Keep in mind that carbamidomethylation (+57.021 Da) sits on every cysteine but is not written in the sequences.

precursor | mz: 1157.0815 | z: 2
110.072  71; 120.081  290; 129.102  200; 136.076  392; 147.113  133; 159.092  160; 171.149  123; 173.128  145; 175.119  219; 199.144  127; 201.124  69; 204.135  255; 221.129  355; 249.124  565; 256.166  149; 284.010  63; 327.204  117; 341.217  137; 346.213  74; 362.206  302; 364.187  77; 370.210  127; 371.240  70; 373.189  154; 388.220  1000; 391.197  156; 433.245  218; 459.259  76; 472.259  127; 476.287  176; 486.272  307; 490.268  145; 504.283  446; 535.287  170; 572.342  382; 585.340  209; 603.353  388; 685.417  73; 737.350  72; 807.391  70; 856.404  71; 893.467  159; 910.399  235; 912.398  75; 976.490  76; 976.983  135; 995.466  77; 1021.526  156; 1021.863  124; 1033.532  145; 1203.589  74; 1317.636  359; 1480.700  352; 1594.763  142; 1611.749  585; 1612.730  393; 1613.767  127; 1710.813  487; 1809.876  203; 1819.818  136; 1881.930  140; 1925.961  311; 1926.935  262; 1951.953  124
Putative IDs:
1. TFIAAVVMYNFYRW(ox)FPSGK (0.99)
Modifications: oxidation on W14; Calculated mass: 2312.1452 Da; Mass error: +1.4 ppm; Share of listed intensity explained: 68%; From protein: Fanconi anemia group M protein (FANCM, Q8IYD8); Organism: Homo sapiens; Order not fixed by the main ion series: T1-F2, F11-Y12, R13-W14, P16-S17
Fragment annotation:
120.08	imm. F
129.10	y1-H2O
136.08	imm. Y
147.11	y1
159.09	imm. W
171.15	int VV-CO
199.14	int VV
204.14	y2
221.13	a2
249.12	b2
256.17	int IAA
341.22	int AAVV
362.21	b3
370.21	y4-H2O
388.22	y4
433.25	b4
476.29	a5
486.27	b5-H2O
504.28	b5
535.29	y5
585.34	b6-H2O
603.35	b6
893.47	y7
976.49	y16^2
976.98	y16^2 13C
1203.59	y9
1317.64	y10
1480.70	y11
1611.75	y12
1710.81	y13
1809.88	y14
1925.96	b15
1951.95	y16

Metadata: Origin (species): Homo sapiens. The digest was prepared with trypsin. Ions fragmented via HCD.